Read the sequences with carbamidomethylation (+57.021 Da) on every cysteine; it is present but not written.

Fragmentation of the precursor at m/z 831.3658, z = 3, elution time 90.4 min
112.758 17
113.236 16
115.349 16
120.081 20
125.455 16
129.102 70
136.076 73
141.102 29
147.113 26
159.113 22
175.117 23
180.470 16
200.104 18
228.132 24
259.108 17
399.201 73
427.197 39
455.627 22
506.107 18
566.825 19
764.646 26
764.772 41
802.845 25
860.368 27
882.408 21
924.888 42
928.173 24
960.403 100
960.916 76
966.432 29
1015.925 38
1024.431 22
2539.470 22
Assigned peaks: 175.117 (y1), 802.845 (y14²⁺), 860.368 (y15²⁺), 924.888 (y16²⁺), 960.403 (y17²⁺), 1024.431 (y18²⁺), 259.108 (b2), 1015.925 (y18-NH3²⁺), 427.197 (b4-H2O), 120.081 (imm F)
Interpretation: [Gln->pyro-Glu]-QFSVQAEDERESTDDESNPLGR
Estimated confidence: 0.90
Modifications: cyclisation to pyroglutamate on the N-terminus; Formula: C101H154N30O44; Precursor error: +0.8 ppm; Cleavages seen: 7 of 21; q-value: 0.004; From protein: E3 ubiquitin-protein ligase TRIP12 (Trip12, G5E870); Residues: 1398-1419; Taxon: Mus musculus; Measured neutral mass: 2491.076 Da; Order taken from the database: Q1-F2, S3-V4, E9-G21

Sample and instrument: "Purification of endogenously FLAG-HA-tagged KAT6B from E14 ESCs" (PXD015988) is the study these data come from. The biological source of the sample is Mus musculus. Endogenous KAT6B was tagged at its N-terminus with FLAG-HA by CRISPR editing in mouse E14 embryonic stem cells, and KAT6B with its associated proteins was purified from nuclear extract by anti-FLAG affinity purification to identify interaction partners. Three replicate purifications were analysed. The sample: strain: E14 embryonic stem cells; material: nuclear extract; genotype: endogenous N-terminal FLAG-HA-tagged Kat6b; treatment: FLAG affinity purification, bait KAT6B; extract: anti-FLAG pull-down eluate, in-gel trypsin digest. For digestion, trypsin was used. MS2 spectra: HCD, acquired on Orbitrap Fusion Lumos.